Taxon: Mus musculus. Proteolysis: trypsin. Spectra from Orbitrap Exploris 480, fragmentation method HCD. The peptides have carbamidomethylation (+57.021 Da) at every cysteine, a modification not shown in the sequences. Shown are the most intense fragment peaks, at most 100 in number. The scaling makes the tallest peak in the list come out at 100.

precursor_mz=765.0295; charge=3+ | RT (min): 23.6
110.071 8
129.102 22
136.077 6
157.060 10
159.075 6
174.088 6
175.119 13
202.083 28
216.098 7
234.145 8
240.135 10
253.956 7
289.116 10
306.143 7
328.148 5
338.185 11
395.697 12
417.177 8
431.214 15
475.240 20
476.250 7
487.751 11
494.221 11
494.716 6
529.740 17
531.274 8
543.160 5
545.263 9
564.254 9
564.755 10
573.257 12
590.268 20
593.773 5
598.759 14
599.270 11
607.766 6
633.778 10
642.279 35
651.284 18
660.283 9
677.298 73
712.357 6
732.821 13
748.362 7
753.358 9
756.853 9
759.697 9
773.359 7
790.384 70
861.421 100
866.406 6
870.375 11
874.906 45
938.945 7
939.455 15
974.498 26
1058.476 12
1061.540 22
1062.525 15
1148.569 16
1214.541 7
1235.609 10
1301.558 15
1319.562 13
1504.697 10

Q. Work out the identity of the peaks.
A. 175.12: y1 +R; 338.19: y2 +Y; 475.24: y3 +H; 590.27: y4 +D; 677.30: y5 +S; 790.38: y6 +I; 395.70: y6^2; 861.42: y7 +A; 431.21: y7^2; 974.50: y8 +L; 487.75: y8^2; 1061.54: y9 +S; 531.27: y9^2; 1148.57: y10 +S; 1235.61: y11 +S; 874.91: y16^2; 938.95: y17^2 +K; 202.08: b2 +SN; 289.12: b3 +S; 417.18: b4 +Q; 545.26: b5 +K; 494.22: b9^2; 1058.48: b10 +A; 529.74: b10^2; 573.26: b11^2 +S; 1319.56: b13 +SS; 660.28: b13^2; 773.36: y6-NH3; 1504.70: y14-H2O; 866.41: y16-NH3^2; 753.36: b7-H2O; 564.25: b11-H2O^2; 1214.54: b12-H2O; 607.77: b12-H2O^2; 1301.56: b13-H2O; 651.28: b13-H2O^2; 174.09: a2; 159.08: AS internal; 216.10: SQ internal; 328.15: PET internal; 110.07: imm. H; 136.08: imm. Y; 564.76: b11-H2O^2 iso1

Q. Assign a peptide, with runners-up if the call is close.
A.
1) SNSQKPETDASSSLAISDHYR (99%)

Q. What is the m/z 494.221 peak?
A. Identity of m/z 494.221: b9^2 - the first 9 residues (SNSQKPETD), charge 2+.

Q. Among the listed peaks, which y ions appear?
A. y1, y2, y3, y4, y5, y6, y7, y8, y9, y10, y11, y16 and y17.

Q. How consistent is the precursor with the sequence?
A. Computed m/z 765.0279, giving +2.1 ppm error.

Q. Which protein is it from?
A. Serine/threonine/tyrosine-interacting-like protein 2 (Styxl2, Q148W8), residues 883 to 903.